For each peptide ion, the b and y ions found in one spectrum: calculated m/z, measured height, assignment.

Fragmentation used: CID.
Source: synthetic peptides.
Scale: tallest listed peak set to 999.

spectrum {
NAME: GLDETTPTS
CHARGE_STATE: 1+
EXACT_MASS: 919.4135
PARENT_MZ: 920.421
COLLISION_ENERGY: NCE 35
 Product m/z            I   annotation
    286.1397           10           b3
    304.1503           82           y3
    405.1980          103           y4
    415.1823           21           b4
    506.2457           31           y5
    516.2300           21           b5
    617.2777          999           b6
    635.2883           21           y6
    714.3304           31           b7
    750.3152           41           y7
    815.3781          196           b8
}

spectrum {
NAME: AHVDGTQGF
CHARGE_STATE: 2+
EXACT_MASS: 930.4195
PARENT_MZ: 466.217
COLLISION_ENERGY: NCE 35
 Product m/z            I   annotation
    166.0863          350           y1
    209.1033           20           b2
    223.1077          689           y2
    308.1717           40           b3
    351.1663          120           y3
    355.1668           20         b7²⁺
    383.6776          240         b8²⁺
    423.1987           60           b4
    452.2140           30           y4
    480.2201           30           b5
    509.2354           40           y5
    581.2678          210           b6
    624.2624           40           y6
    709.3264          999           b7
    723.3308           20           y7
    766.3478          519           b8
}

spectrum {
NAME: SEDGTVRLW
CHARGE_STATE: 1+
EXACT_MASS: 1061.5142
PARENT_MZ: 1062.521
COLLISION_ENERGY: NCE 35
 Product m/z            I   annotation
    474.2823           10           y3
    573.3508           20           y4
    731.4199          999           y6
    745.3475          140           b7
    846.4468          230           y7
    858.4316           70           b8
}

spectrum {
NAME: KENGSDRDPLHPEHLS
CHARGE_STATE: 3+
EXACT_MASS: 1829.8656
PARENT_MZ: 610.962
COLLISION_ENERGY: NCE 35
 Product m/z            I   annotation
    219.1339           27           y2
    258.1448           13           b2
    356.1928           80           y3
    360.1772           27         y6²⁺
    372.1878           13           b3
    394.1883           13         b7²⁺
    451.7018          346         b8²⁺
    465.2456          240         y8²⁺
    485.2354           27           y4
    500.2281           27         b9²⁺
    516.2413           13           b5
    556.7702           93        b10²⁺
    582.2882          506           y5
    600.8096           80        y10²⁺
    625.2996          533        b11²⁺
    631.2682           67           b6
    658.3231           27        y11²⁺
    673.8260           40        b12²⁺
    701.8391           40        y12²⁺
    719.3471           67           y6
    730.3499           80        y13²⁺
    738.3473          320        b13²⁺
    787.3693          213           b7
    806.8768          999        b14²⁺
    851.8926          440        y15²⁺
    863.4188          120        b15²⁺
    902.3962          200           b8
    929.4839          173           y8
   1112.5331           13          b10
}

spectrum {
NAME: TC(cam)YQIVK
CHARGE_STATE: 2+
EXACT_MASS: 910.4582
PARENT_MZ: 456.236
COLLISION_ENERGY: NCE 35
 Product m/z            I   annotation
    147.1128           50           y1
    246.1812           50           y2
    262.0856          280           b2
    359.2653           50           y3
    405.7126          120         y6²⁺
    425.1489           20           b3
    487.3239           60           y4
    553.2075           30           b4
    650.3872          999           y5
    666.2916           50           b5
    765.3600           90           b6
    810.4178           50           y6
}

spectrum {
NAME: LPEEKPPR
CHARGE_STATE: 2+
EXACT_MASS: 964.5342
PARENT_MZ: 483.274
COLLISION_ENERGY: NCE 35
 Product m/z            I   annotation
    175.1190           10           y1
    211.1441           30           b2
    340.1867           40           b3
    369.2245          420           y3
    378.2060           50         y6²⁺
    426.7323          999         y7²⁺
    469.2293           70           b4
    497.3195          100           y4
    597.3243          110           b5
    626.3621          150           y5
    755.4046          130           y6
    852.4574           20           y7
}

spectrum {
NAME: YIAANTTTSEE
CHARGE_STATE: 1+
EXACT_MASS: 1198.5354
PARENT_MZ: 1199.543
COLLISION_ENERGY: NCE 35
 Product m/z            I   annotation
    364.1351           12           y3
    419.2289           24           b4
    465.1827           49           y4
    533.2719          122           b5
    566.2304           85           y5
    634.3195          292           b6
    667.2781          158           y6
    735.3672          195           b7
    781.3210          329           y7
    836.4149          378           b8
    852.3582          536           y8
    923.4469          999           b9
   1036.4794           73          y10
   1052.4895          999          b10
}

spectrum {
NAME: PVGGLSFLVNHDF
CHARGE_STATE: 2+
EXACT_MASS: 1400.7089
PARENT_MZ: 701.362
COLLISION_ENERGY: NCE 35
 Product m/z            I   annotation
    254.1499           20           b3
    281.1132           10           y2
    311.1714           50           b4
    418.1721           60           y3
    424.2554          130           b5
    511.2875           60           b6
    532.2150          190           y4
    546.2797           20         y9²⁺
    561.3087          140        b11²⁺
    603.3011           20        y11²⁺
    618.8222          999        b12²⁺
    631.2834          170           y5
    652.8353           60        y12²⁺
    658.3559           80           b7
    744.3675          170           y6
    771.4399          110           b8
    870.5084          130           b9
    891.4359          140           y7
    978.4680          400           y8
    984.5513           60          b10
   1091.5520           60           y9
   1121.6102           30          b11
   1148.5735           60          y10
   1205.5950          480          y11
   1236.6372           10          b12
   1304.6633           40          y12
}